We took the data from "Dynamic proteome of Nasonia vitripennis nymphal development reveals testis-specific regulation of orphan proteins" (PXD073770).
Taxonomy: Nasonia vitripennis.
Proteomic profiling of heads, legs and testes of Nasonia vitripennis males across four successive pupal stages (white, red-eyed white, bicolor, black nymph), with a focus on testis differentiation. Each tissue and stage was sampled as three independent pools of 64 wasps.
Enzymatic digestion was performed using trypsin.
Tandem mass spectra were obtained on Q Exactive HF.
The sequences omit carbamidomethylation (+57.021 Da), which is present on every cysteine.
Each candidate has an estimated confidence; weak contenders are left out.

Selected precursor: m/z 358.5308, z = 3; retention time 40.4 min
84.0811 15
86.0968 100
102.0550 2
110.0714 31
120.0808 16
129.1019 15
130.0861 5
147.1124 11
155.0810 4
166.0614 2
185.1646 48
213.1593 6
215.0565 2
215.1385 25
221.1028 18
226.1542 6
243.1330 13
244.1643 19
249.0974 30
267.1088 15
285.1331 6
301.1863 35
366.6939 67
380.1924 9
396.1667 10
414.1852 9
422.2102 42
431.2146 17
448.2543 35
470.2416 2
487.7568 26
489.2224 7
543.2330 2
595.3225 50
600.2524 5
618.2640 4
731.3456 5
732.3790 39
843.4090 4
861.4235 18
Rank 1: VIEHFFGPK (confidence 0.99)
Error: +0.0 ppm
Cleavages seen: 8 of 8
Species: Nasonia vitripennis
Residues whose order the peaks leave open: none
Fragment matches:
84.0811 15 imm K-NH3
86.0968 100 imm L/I
102.0550 2 imm E
110.0714 31 imm H
120.0808 16 imm F
129.1019 15 y1-H2O
130.0861 5 y1-NH3
147.1124 11 y1
155.0810 4 int(GP)
166.0614 2 ?
185.1646 48 a2
213.1593 6 b2
215.0565 2 ?
215.1385 25 int(IE-CO)
221.1028 18 ?
226.1542 6 y2-H2O
243.1330 13 int(IE)
244.1643 19 y2
249.0974 30 int(EH-H2O)
267.1088 15 int(EH)
285.1331 6 int(HF)
301.1863 35 y3
366.6939 67 y6²⁺
380.1924 9 int(IEH)
396.1667 10 ?
414.1852 9 ?
422.2102 42 y7-H2O²⁺
431.2146 17 y7²⁺
448.2543 35 y4
470.2416 2 ?
487.7568 26 y8²⁺
489.2224 7 int(HFFG)
543.2330 2 ?
595.3225 50 y5
600.2524 5 ?
618.2640 4 ?
731.3456 5 ?
732.3790 39 y6
843.4090 4 y7-H2O
861.4235 18 y7